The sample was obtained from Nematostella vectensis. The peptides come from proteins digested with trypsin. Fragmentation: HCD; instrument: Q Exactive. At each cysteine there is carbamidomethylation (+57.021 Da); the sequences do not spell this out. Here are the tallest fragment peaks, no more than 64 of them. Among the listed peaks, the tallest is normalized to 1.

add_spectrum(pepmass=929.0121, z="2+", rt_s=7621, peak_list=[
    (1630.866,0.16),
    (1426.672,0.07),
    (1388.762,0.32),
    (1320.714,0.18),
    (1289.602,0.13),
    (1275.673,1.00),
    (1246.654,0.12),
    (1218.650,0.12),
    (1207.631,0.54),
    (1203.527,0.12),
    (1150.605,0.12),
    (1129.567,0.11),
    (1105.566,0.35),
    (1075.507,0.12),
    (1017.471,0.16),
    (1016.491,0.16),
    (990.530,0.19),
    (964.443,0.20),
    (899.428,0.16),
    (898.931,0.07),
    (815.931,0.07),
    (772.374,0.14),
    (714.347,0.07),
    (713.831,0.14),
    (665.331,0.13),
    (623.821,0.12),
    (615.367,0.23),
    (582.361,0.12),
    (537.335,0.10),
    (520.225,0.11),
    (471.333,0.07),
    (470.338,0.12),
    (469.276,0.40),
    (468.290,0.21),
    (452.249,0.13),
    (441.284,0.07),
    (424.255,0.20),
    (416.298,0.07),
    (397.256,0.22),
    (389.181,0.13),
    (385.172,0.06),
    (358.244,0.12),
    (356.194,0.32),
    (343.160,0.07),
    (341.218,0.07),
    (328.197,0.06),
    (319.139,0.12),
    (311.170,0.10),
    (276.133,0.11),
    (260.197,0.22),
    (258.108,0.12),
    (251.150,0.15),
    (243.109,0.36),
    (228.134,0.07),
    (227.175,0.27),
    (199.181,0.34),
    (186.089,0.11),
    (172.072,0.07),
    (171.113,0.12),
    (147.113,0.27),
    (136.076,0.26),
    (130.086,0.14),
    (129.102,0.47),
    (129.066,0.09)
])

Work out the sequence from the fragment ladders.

The uncharged mass of the precursor at m/z 929.0121 (2+) is 1856.010 Da.

y ions read from the C-terminal end; the starting point is water plus a proton (19.018):
y1 147.113: +128.095 = K
y2 260.197: +113.084 = L/I
y3 397.256: +137.059 = H
y4 468.290: +71.034 = A
y5 615.367: +147.077 = F
y(n) 990.530: +375.163 = an unresolved gap
y(n) 1105.566: +115.036 = D
y(n) 1218.650: +113.084 = L/I
y(n) 1275.673: +57.023 = G
y(n) 1388.762: +113.089 = L/I
y(n) 1630.866: +242.104 = a gap that could be N + Q
Spacing between the final y ion and MH+: 226.15 = a mass that would fit L/I + L/I

b series read N-terminus first; origin at a proton (1.007):
b2 227.175: +226.168 = a mass that would fit L/I + L/I
b(n) 341.218: +114.043 = a mass that would fit N, or G + G
b(n) 469.276: +128.058 = Q
b(n) 582.361: +113.085 = L/I

Sequence with mass gaps: (226.168 Da)(114.043 Da)QLGLD(375.163 Da)FAHLK. Leu and Ile weigh the same, so both are written L.

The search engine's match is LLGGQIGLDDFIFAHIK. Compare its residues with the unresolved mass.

- LL: calculated 226.168, observed 226.168
- GG: calculated 114.043, observed 114.043
- DFI: calculated 375.179, observed 375.163
The whole peptide comes to 1856.020 Da, against 1856.010 measured.

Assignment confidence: fairly confident, 90%
Marked peaks: 129.102 = y1-H2O, 130.086 = y1-NH3, 147.113 = y1, 171.113 = internal LG, 186.089 = internal GQ, 199.181 = a2, 227.175 = b2, 228.134 = internal LGG, 243.109 = internal GGQ, 251.150 = internal HI, 260.197 = y2, 341.218 = b4, 356.194 = internal LGGQ, 397.256 = y3, 441.284 = a5, 452.249 = b5-NH3, 468.290 = y4, 469.276 = b5, 582.361 = b6, 615.367 = y5, 815.931 = y15++, 990.530 = y8, 1105.566 = y9, 1218.650 = y10, 1275.673 = y11, 1388.762 = y12, 1630.866 = y15